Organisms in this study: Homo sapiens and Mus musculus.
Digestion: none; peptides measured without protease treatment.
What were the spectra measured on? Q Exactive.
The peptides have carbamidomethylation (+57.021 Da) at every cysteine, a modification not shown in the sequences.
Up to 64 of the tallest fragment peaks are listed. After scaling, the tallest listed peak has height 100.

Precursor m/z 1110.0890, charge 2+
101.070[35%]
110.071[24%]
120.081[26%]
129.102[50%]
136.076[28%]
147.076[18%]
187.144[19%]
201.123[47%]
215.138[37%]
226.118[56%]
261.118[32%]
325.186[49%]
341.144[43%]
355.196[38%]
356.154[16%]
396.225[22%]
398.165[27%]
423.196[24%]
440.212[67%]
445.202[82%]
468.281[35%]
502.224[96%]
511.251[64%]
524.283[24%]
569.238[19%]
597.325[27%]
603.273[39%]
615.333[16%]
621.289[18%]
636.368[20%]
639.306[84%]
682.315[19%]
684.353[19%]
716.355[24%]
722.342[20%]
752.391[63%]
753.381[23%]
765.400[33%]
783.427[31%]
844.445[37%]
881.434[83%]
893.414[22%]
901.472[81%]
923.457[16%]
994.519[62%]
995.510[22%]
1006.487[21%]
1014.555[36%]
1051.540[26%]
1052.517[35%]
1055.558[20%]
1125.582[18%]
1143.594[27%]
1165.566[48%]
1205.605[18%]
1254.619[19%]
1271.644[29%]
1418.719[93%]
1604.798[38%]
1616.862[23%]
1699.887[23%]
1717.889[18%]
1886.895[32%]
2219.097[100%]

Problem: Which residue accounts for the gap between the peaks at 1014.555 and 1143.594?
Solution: The spacing comes out at 129.039. That corresponds to glutamate (E), residue mass 129.043.

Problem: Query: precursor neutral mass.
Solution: Evaluating 2 × (m/z − 1.00728) gives 2218.163 Da.

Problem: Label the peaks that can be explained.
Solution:
147.076 → y1
261.118 → y2
445.202 → y4
502.224 → y5
603.273 → y6
716.355 → y7
844.445 → y8
901.472 → y9
1014.555 → y10
1143.594 → y11
1271.644 → y12
1418.719 → y13
201.123 → b2
615.333 → b6
1205.605 → b11
1125.582 → y11-H2O
1254.619 → y12-NH3
355.196 → b4-H2O
468.281 → b5-H2O
597.325 → b6-H2O
684.353 → b7-H2O
783.427 → b8-H2O
187.144 → int TL-CO
215.138 → int TL
356.154 → int GPSN
101.070 → Q immonium
120.081 → F immonium

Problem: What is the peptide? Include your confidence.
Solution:
  SLATLESVFQELGKLTGPSNQ, high, 90%